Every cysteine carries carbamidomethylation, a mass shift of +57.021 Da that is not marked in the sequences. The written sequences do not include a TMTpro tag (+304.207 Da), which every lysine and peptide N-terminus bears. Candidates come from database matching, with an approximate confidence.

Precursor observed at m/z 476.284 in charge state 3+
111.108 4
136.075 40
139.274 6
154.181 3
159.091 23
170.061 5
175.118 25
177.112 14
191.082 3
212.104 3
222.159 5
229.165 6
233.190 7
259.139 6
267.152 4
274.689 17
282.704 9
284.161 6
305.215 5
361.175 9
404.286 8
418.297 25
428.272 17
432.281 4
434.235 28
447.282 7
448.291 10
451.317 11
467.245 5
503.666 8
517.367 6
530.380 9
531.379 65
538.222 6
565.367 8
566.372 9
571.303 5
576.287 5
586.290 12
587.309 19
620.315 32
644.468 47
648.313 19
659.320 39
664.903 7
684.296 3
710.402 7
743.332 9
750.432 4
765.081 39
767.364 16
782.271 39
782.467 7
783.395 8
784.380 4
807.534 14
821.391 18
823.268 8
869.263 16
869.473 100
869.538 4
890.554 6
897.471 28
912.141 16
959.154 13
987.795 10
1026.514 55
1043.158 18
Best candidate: LLIYWASTR
Assignment confidence: 0.98
Could also be: n/a
Calculated mass: 1425.8305 Da | Share of listed intensity explained: 29% | Protein: Immunoglobulin kappa variable 4-1 (IGKV4-1, P06312) | Location: 72-80 | Order not shown by the fragments: A6-T8
What each peak is: b2 531.379, b3 644.468, immonium Y 136.075, y5 620.315, y4 434.235, b1 418.297, y1 175.118, immonium W 159.091, b4 807.534, y2-NH3 259.139, cleaved tag 305.215

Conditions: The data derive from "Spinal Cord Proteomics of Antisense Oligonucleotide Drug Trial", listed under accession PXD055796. The sample was taken from Homo sapiens. Protein cleavage by trypsin. How were the spectra acquired? On Orbitrap Astral, using HCD.